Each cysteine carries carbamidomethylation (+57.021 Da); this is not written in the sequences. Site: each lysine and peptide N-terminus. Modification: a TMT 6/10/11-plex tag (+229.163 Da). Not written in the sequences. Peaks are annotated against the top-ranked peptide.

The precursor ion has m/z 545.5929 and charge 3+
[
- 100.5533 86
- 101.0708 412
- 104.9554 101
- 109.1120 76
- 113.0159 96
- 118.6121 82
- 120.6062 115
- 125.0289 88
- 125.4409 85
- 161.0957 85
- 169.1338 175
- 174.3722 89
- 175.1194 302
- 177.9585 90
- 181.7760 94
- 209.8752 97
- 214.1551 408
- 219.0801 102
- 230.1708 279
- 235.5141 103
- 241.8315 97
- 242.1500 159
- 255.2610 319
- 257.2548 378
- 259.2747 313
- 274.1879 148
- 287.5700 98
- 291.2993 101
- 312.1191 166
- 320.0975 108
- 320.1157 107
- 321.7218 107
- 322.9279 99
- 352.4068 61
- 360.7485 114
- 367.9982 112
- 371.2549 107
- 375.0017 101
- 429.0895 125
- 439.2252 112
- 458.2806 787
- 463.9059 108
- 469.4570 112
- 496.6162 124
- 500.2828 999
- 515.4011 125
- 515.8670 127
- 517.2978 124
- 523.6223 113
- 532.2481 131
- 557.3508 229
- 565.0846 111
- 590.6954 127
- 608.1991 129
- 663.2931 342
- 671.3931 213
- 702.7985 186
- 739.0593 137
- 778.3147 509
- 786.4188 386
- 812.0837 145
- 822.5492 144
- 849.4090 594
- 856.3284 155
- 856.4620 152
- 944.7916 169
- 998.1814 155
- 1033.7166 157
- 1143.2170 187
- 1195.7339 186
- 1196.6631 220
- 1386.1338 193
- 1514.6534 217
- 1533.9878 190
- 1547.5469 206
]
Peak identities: y1 175.1194; y4 532.2481; y5 663.2931; y6 778.3147; b2 458.2806; b3 557.3508; b4 671.3931; b5 786.4188; cleaved tag 230.1708
Best match: IDVNDADMENNR (99%)
Modified residues: only the fixed ones; Molecular formula: C62[13C]4H108N19[15N]O26S; Calculated monoisotopic mass: 1633.7569 Da; Intensity explained: 23%; Bonds covered: 8 of 11; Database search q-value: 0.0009; Source protein: E1 ubiquitin-activating enzyme (MGAL_10B049942, A0A8B6GA17); Position in protein: 796-807; Species: Mytilus galloprovincialis; Order not shown by the fragments: I1-D2, E9-N11

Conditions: The material is from Mytilus galloprovincialis. Sample details: run type: fraction series; material: gills; mixed conditions: control, solvent control (acetone) and TDCPP 10 µg/L at 7 and 28 days; extract: high pH reversed-phase peptide fraction; fraction: fraction 1. The protein sample was treated with trypsin for digestion. MS/MS acquired on LTQ Orbitrap Elite.